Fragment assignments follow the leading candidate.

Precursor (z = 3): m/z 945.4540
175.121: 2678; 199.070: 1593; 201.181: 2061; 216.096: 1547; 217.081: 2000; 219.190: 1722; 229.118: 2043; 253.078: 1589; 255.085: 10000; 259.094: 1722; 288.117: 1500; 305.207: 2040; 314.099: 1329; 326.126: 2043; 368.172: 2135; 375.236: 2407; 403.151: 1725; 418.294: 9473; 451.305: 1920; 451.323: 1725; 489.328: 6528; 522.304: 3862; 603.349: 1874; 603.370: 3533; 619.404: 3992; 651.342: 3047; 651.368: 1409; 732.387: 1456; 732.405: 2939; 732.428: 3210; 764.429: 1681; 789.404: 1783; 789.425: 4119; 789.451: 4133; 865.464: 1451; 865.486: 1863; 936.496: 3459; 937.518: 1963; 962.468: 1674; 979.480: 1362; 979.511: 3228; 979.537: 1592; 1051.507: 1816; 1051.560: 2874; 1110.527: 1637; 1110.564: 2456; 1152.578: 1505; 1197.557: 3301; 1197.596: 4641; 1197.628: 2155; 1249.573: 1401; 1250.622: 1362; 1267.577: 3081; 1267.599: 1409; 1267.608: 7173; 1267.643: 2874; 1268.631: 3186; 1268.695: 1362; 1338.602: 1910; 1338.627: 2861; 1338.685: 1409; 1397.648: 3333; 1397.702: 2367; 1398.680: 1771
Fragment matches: y1 175.121 | y3 375.236 | y4 522.304 | y5 651.342 | y6 764.429 | y7 865.486 | y8 979.511 | y9 1110.564 | y10 1197.596 | y11 1268.631 | y12 1397.648 | b1 418.294 | b2 489.328 | b3 603.370 | b4 732.428 | b5 789.451 | b6 936.496 | b8 1152.578 | b9 1267.608 | b10 1338.627 | y11-H2O 1250.622 | DT-H2O internal 199.070 | NT internal 216.096 | DT internal 217.081 | VE internal 229.118 | TDA internal 288.117
Suggested sequence: (+304.21)-LANEGFDTDAVEASMNTIEFSLR - near certain, 99%
PTMs: an iTRAQ 8-plex tag on the N-terminus
Molecular formula: C115[13C]7H192N31[15N]O43S
Calculated mass: 2833.3747 Da
Precursor error: -12.2 ppm
Cleavages seen: 20 of 22
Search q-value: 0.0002
Residues whose order the peaks leave open: D7-T8, S21-L22

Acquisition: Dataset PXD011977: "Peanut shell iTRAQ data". Sample from Arachis hypogaea. For digestion, trypsin was used. Analysis was carried out on TripleTOF 5600.